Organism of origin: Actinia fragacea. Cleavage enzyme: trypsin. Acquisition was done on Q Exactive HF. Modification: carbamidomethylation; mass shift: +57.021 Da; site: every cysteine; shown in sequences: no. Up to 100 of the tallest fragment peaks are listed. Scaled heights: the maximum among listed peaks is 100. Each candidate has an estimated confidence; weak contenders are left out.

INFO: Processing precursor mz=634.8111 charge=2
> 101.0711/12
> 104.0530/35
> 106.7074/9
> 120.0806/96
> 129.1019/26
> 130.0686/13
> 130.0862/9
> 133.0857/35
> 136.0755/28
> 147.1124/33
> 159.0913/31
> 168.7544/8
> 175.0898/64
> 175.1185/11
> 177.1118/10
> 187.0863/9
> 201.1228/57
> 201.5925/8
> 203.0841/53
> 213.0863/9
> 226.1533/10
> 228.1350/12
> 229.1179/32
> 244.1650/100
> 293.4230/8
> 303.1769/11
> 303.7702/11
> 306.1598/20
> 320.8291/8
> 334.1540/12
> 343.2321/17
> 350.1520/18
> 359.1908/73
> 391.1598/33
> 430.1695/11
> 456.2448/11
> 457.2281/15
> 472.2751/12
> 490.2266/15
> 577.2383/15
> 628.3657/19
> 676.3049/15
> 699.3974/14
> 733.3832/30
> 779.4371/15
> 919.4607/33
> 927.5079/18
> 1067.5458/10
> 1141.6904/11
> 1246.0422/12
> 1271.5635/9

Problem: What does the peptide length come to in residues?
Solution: 10 residues long.

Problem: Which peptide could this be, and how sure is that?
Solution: MAFWNEFVPK
Certainty: 0.99

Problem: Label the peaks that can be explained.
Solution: imm. M (104.0530), imm. F (120.0806), y1-H2O (129.1019), y1-NH3 (130.0862), y1 (147.1124), imm. W (159.0913), a2 (175.0898), b2 (203.0841), y2-H2O (226.1533), y2 (244.1650), FW-CO internal (306.1598), FW internal (334.1540), y3 (343.2321), b3 (350.1520), NEF internal (391.1598), WNE internal (430.1695), NEFV internal (490.2266), FWNE internal (577.2383), y6 (733.3832), y7 (919.4607)